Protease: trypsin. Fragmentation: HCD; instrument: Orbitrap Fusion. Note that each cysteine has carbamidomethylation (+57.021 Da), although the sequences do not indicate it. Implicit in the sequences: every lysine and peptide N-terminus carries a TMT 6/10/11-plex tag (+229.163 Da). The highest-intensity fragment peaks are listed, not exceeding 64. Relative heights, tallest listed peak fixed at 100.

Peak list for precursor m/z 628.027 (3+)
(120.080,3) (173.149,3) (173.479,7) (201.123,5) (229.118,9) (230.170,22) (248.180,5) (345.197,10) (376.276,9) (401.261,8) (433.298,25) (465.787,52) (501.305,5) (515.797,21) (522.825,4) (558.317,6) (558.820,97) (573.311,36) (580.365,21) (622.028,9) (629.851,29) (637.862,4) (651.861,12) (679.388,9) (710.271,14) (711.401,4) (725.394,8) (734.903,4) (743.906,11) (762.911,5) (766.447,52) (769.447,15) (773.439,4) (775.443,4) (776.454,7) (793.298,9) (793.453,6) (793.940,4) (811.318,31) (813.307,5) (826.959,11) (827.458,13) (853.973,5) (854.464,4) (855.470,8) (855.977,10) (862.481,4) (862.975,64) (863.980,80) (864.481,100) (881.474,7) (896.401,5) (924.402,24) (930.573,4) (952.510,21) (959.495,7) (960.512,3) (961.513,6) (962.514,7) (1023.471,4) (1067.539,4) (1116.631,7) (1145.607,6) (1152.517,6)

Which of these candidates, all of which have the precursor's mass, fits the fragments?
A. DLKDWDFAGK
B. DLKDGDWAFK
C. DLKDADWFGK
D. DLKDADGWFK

C = DLKDADWFGK. Ion types: b and y; matched: 11 for A, 7 for B, 16 for C and 12 for D.

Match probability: 0.99
Assigned peaks: Imm-F 120.080 | tag ion 230.170 | b1 345.197 | y1 376.276 | y2 433.298 | b4(2+) 465.787 | b5(2+) 501.305 | b6(2+) 558.820 | y3 580.365 | precursor-18(3+) 622.028 | b7(2+) 651.861 | b8(2+) 725.394 | y4 766.447 | y9(2+) 769.447 | y5 881.474 | b4 930.573 | y6 952.510 | y7 1067.539 | b6 1116.631